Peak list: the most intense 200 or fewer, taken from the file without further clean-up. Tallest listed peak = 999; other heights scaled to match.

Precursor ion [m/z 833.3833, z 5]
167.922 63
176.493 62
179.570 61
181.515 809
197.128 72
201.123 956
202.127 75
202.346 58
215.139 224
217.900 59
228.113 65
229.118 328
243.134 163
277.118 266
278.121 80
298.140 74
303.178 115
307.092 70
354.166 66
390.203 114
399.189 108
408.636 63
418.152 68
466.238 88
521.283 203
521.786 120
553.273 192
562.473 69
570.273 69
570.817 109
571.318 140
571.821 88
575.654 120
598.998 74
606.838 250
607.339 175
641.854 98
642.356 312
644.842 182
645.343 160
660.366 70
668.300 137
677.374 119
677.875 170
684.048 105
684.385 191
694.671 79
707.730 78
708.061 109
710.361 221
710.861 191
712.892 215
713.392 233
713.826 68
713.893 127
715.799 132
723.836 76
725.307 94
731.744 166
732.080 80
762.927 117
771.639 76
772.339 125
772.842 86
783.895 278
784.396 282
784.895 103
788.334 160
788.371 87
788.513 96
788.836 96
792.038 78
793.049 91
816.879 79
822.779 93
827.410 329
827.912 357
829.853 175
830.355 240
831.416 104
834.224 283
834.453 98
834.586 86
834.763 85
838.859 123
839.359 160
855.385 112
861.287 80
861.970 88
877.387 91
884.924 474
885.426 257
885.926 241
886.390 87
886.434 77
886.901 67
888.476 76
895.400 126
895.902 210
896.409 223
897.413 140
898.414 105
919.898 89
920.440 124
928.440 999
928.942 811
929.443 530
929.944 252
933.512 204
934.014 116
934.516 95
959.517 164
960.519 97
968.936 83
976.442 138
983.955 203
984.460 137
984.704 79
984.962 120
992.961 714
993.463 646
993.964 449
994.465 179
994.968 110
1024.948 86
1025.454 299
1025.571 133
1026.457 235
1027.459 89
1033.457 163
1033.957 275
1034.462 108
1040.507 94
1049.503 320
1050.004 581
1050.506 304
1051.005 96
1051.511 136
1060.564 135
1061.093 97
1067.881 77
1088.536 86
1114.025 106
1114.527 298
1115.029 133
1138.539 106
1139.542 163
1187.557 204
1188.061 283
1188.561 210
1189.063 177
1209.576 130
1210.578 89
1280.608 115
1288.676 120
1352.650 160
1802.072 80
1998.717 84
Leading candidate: DLSTAC(cam)DTYKEYQTLFELESDSFMDLTAVEKEANAK 90%
Monoisotopic mass: 4161.8922 Da
Precursor error: -2.9 ppm
Explained intensity: 60%
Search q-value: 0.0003
From protein: AAA+ ATPase domain-containing protein (CHLRE_16g685450v5, A0A2K3CUR8)
Organism: Chlamydomonas reinhardtii
Stretches of unproven order: D1-L2, S3-Q13, D25-L26, V29-E30, K31-K36
Identified fragments:
ion	m/z
int TL-H2O	197.128
a2	201.123
a2 isotope	202.127
int TL	215.139
b2	229.118
int EL	243.134
int FE	277.118
int FE isotope	278.121
b3-H2O	298.140
int LFE	390.203
b4-H2O	399.189
y6-H2O	642.356
y12 2+	644.842
y12 2+ isotope	645.343
y6	660.366
y13 2+	710.361
y13 2+ isotope	710.861
b12-NH3 2+	715.799
y14 2+	783.895
y14 2+ isotope	784.396
y14 2+ 2nd isotope	784.895
b13 2+	788.334
b13 2+ isotope	788.836
y21 3+	792.038
y15 2+	827.410
y15 2+ isotope	827.912
b14-H2O 2+	829.853
b14-H2O 2+ isotope	830.355
b14 2+	838.859
b14 2+ isotope	839.359
y16 2+	884.924
y16 2+ isotope	885.426
y16 2+ 2nd isotope	885.926
b15-H2O 2+	886.390
y16 2+ 3rd isotope	886.434
y8	888.476
b15 2+	895.400
b15 2+ isotope	895.902
b15 2+ 2nd isotope	896.409
y17 2+	928.440
y17 2+ isotope	928.942
y17 2+ 2nd isotope	929.443
y17 2+ 3rd isotope	929.944
y9	959.517
y9 isotope	960.519
b16 2+	968.936
y18-H2O 2+	983.955
y18-H2O 2+ isotope	984.460
y18-H2O 2+ 2nd isotope	984.962
y18 2+	992.961
y18 2+ isotope	993.463
y18 2+ 2nd isotope	993.964
y18 2+ 3rd isotope	994.465
b17-NH3 2+	1024.948
b17 2+	1033.457
b17 2+ isotope	1033.957
b17 2+ 2nd isotope	1034.462
y19-H2O 2+	1040.507
y19 2+	1049.503
y19 2+ isotope	1050.004
y19 2+ 2nd isotope	1050.506
y19 2+ 3rd isotope	1051.005
y10	1060.564
y20 2+	1114.025
y21 2+	1187.557
y21 2+ isotope	1188.061
y21 2+ 2nd isotope	1188.561
y21 2+ 3rd isotope	1189.063
y12	1288.676

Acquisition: Species: Chlamydomonas reinhardtii. Proteolysis: trypsin. For these measurements the instrument was Orbitrap Eclipse.